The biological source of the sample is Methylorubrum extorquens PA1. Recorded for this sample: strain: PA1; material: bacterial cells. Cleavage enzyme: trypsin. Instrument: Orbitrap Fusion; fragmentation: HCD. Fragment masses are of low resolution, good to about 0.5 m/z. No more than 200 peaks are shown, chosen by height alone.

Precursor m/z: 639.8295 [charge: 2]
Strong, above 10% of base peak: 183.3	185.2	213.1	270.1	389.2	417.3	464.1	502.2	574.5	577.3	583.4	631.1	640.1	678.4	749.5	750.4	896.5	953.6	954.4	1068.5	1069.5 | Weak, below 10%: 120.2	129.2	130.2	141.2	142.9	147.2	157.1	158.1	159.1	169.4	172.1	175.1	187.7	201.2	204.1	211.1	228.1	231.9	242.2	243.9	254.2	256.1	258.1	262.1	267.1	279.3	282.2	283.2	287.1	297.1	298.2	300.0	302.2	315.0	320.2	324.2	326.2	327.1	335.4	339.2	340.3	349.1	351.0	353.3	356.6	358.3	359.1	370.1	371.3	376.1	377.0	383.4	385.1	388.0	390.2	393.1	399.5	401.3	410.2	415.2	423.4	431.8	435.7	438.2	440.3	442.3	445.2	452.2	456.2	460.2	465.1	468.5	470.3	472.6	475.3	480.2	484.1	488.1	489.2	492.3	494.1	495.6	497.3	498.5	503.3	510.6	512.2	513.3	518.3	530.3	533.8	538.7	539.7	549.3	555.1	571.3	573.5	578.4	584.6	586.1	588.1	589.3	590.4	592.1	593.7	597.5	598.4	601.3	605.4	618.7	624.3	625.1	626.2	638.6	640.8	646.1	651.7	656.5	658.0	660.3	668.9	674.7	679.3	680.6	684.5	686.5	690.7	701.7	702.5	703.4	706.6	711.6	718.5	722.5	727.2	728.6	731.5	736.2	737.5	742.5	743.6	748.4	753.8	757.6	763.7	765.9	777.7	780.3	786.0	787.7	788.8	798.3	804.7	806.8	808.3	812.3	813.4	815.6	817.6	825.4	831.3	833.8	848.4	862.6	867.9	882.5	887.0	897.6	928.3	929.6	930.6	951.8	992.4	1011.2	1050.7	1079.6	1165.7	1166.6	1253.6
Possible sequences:
1. LPDGFATIAMSR [0.99]
PTMs: none
Formula: C56H91N15O17S
Mass error: +0.5 ppm
Explained intensity: 43%
Source protein: GMP synthase [glutamine-hydrolyzing] (guaA, A0A1S1P2W7)
Protein positions: 146-157
Taxon: Methylorubrum extorquens
Observed mass: 1277.644 Da
Peak labels:
F immonium: 120.2
y1-H2O: 157.1
y1-NH3: 158.1
y1: 175.1
a2: 183.3
b2: 211.1
y2: 262.1
b3: 326.2
y3: 393.1
y4: 464.1
y4 iso1: 465.1
a5: 502.2
b5: 530.3
y11-H2O^2: 574.5
y5: 577.3
y5 iso1: 578.4
y11^2: 583.4
b6: 601.3
p-H2O^2: 631.1
y6-H2O: 660.3
y6: 678.4
y6 iso1: 679.3
y7: 749.5
y7 iso1: 750.4
y8: 896.5
y8 iso1: 897.6
y9: 953.6
y9 iso1: 954.4
y10: 1068.5
y10 iso1: 1069.5
y11: 1165.7
y11 iso1: 1166.6